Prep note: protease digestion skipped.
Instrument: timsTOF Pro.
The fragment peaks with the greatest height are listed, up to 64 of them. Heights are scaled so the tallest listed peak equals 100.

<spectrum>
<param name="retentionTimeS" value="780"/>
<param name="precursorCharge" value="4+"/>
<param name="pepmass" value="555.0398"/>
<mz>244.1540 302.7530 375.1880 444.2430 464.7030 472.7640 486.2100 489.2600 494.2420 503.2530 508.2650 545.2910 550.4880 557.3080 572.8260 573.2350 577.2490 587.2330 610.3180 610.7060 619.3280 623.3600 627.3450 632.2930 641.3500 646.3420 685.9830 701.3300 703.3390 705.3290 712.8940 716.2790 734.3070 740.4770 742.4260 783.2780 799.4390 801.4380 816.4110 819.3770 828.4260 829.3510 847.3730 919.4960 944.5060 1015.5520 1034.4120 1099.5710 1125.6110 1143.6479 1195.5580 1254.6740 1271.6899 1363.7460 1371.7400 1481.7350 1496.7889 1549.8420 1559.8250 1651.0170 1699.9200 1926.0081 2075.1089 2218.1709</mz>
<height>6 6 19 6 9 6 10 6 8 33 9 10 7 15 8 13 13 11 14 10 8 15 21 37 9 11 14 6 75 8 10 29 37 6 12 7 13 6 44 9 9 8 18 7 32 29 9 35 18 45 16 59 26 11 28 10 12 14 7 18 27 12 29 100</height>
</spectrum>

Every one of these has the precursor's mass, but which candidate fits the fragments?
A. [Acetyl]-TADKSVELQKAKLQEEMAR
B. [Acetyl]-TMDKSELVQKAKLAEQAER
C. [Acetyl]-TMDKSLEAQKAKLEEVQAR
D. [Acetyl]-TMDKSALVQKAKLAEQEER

B, sequence [Acetyl]-TMDKSELVQKAKLAEQAER.

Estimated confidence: 0.99
Ion assignments:
y8^2	472.7640
y4	503.2530
b5-18	587.2330
y11-18^2	627.3450
y5	632.2930
y6	703.3390
b6-18	716.2790
b6	734.3070
y13^2	742.4260
y7	816.4110
b7	847.3730
y8	944.5060
y9	1015.5520
y10-18	1125.6110
y10	1143.6479
y11-17	1254.6740
y11	1271.6899
b13-18	1496.7889
y15	1699.9200
y17-17	1926.0081